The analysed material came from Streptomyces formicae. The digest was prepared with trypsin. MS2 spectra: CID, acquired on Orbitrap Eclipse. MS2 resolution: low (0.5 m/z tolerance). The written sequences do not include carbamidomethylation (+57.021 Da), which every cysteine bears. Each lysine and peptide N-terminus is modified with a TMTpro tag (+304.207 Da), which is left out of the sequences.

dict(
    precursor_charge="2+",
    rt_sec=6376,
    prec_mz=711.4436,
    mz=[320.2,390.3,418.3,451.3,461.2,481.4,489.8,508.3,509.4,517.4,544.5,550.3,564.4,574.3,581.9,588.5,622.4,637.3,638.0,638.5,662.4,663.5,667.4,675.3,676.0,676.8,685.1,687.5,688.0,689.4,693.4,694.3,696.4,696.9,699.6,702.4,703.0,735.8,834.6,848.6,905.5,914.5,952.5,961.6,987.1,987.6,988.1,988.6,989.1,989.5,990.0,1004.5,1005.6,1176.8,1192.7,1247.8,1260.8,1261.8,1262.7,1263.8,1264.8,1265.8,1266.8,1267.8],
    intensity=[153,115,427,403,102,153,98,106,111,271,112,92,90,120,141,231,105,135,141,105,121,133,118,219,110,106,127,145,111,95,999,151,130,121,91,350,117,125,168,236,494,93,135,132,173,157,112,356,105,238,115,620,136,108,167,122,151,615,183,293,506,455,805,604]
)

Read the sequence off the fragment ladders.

The uncharged mass of the precursor at m/z 711.4436 (2+) is 1420.873 Da.

The y-ion series, read from the C-terminus, with a start of 19.018 (water plus a proton):
y 461.2: +442.2 = residues not identified by this step
y 574.3: +113.1 = L/I
y 687.5: +113.2 = L/I
y 834.6: +147.1 = F
y 905.5: +70.9 = A
y 1004.5: +99.0 = V
From the last y ion up to MH+: 417.4 = L/I with the terminal +304.21

Starting from a proton (1.007), the b series reads from the N-terminus:
b1 418.3: +417.3 = L/I with the terminal +304.21
b2 517.4: +99.1 = V
b3 588.5: +71.1 = A
b5 848.6: +260.1 = a mass that would fit E + M, or F + L/I, or L/I + M(+15.99), or P + Y
b6 961.6: +113.0 = L/I
b 1176.8: +215.2 = a mass that would fit N + T, or Q + S
b 1247.8: +71.0 = A
From the last b ion up to MH+ less water: 156.1 = R

These steps get as far as LVAFLL[gap 215.2]AR, leaving the gaps open. Read L as L or I.

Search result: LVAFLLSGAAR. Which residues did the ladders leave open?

215.2: SGA, 215.091 by calculation
Calculated mass 1420.873 Da; observed 1420.873 Da.

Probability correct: 99%
Assignments:
461.2 → y5
574.3 → y6
687.5 → y7
834.6 → y8
905.5 → y9
1004.5 → y10
418.3 → b1
517.4 → b2
588.5 → b3
848.6 → b5
961.6 → b6
1176.8 → b9
1247.8 → b10
987.6 → y10-NH3
390.3 → a1
702.4 → precursor-H2O^2
1005.6 → y10 iso1